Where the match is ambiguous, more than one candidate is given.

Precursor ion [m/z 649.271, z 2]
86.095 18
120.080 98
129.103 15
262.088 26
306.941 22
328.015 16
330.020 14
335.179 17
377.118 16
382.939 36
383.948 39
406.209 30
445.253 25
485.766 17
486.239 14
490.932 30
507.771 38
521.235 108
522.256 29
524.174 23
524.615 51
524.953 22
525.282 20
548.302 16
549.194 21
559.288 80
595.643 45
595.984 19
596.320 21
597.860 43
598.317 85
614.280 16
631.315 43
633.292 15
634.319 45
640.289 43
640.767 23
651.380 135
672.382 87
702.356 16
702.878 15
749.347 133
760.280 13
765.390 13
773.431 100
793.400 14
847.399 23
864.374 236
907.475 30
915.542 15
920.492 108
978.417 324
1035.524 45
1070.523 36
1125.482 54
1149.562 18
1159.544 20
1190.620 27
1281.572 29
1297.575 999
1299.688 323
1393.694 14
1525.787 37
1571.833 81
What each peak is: {"imm L/I": 86.095, "imm F": 120.080, "y1-H2O+": 129.103, "y3+": 335.179, "y4+": 406.209, "y5+": 521.235, "b5+": 549.194, "y6+": 634.319, "prec-NH3++": 640.767, "y7+": 749.347, "b7-NH3+": 760.280, "y8+": 864.374, "y9+": 978.417, "y10+": 1125.482}
Putative IDs:
- GDFNDDIDAGMK (0.99)
Formula: C53H80N14O22S
Protein's organism: Pseudomonas fluorescens
Observed mass: 1296.527 Da
Order taken from the database: G1-D2, G10-K12

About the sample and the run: Organism: Pseudomonas fluorescens. Experimental condition: material: cells; medium: BHI broth; time: 24 h growth; extract: whole-cell lysate, tryptic digest. Cleaved with trypsin. Data acquired on TripleTOF 6600.